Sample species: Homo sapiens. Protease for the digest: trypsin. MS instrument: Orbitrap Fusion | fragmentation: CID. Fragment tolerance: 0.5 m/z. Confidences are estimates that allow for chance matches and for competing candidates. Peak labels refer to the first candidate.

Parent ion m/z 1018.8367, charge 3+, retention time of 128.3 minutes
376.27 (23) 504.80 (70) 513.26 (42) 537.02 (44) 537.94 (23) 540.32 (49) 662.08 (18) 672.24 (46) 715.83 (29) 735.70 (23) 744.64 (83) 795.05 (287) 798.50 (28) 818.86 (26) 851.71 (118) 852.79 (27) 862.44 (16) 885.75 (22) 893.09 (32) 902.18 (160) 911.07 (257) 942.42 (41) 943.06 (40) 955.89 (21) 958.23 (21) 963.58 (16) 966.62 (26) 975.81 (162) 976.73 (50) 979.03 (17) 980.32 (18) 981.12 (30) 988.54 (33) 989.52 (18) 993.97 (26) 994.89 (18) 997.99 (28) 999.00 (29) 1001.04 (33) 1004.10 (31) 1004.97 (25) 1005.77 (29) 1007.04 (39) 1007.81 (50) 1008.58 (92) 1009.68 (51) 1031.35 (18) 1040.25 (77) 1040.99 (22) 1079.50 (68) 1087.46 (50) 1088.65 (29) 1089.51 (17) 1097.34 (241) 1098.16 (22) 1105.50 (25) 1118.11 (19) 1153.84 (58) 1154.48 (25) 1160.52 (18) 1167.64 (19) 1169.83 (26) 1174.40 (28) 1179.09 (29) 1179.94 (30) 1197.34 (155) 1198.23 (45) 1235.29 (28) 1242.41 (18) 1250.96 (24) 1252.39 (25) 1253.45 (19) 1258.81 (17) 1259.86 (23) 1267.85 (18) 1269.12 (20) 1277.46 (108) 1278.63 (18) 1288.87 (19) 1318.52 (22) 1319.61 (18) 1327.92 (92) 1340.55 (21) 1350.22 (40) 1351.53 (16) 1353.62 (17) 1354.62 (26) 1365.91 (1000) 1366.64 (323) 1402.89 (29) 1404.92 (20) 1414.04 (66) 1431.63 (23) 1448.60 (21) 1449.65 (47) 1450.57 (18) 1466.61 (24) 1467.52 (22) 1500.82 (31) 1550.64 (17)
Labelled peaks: 376.27 = y1, 513.26 = y2, 1008.58 = y7, 1079.50 = y8, 744.64 = y12²⁺, 795.05 = y13²⁺, 902.18 = y15²⁺, 975.81 = y16²⁺, 1097.34 = y18²⁺, 1197.34 = y20²⁺, 1277.46 = y21²⁺, 1327.92 = y22²⁺, 1105.50 = b10, 1252.39 = b11, 1466.61 = b13, 1087.46 = b10-H2O, 851.71 = y14²⁺ or y21³⁺, 1009.68 = y7 M+1, 1088.65 = b10-H2O M+1, 1253.45 = b11 M+1, 1467.52 = b13 M+1
Peptide candidates:
#1 VEGDTC[+57.0215]SLNEFTITGSTYAPIGEVHK[+229.1629] (confidence 0.99)
Mods: carbamidomethylation on C6 and a TMT 6/10/11-plex tag on K26
Theoretical neutral mass: 3053.4855 Da
Mass error: +0.9 ppm
Intensity explained: 33%
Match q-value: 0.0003
Organism: Homo sapiens
Observed mass: 3053.488 Da